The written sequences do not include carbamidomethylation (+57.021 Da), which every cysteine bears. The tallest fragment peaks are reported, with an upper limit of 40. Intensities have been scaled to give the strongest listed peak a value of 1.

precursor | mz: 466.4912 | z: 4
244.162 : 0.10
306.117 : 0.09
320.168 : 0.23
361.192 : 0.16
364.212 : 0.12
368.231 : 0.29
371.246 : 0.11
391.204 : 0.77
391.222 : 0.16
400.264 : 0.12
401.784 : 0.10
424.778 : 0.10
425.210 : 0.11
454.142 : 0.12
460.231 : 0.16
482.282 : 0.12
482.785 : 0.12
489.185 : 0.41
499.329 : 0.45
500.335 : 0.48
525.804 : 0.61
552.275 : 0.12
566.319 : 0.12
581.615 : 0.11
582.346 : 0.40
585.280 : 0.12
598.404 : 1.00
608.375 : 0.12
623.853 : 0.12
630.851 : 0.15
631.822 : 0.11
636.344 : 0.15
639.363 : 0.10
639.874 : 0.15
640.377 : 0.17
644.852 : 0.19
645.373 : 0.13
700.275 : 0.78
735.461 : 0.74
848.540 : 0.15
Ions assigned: y2 +PK (244.162) | y3 +R (400.264) | y4 +V (499.329) | y5 +V (598.404) | y6 +H (735.461) | y6(2+) (368.231) | y7 +L (848.540) | y7(2+) (424.778) | y8(2+) +D (482.282) | y9(2+) +S (525.804) | y10(2+) +L (582.346) | y11(2+) +N (639.363) | b4 (489.185) | b6 +PN (700.275) | y11-17(2+) (630.851) | b3-98 (320.168) | b4-98 (391.204) | y8(2+) iso1 (482.785)
Possible sequences: {"LHS[+79.9663]APNLSDLHVVRPK": "99%"}
Mods: phosphorylation on S3
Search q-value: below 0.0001
Protein match: Serine/threonine-protein kinase ULK1 (ULK1, O75385)
Residues: 554-569
Stretches of unproven order: L1-A4, P15-K16

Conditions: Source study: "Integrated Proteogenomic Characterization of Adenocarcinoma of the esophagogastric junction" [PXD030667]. Source species: Homo sapiens. Proteins were subjected to digestion with trypsin. The experiment used autoflex as its mass spectrometer.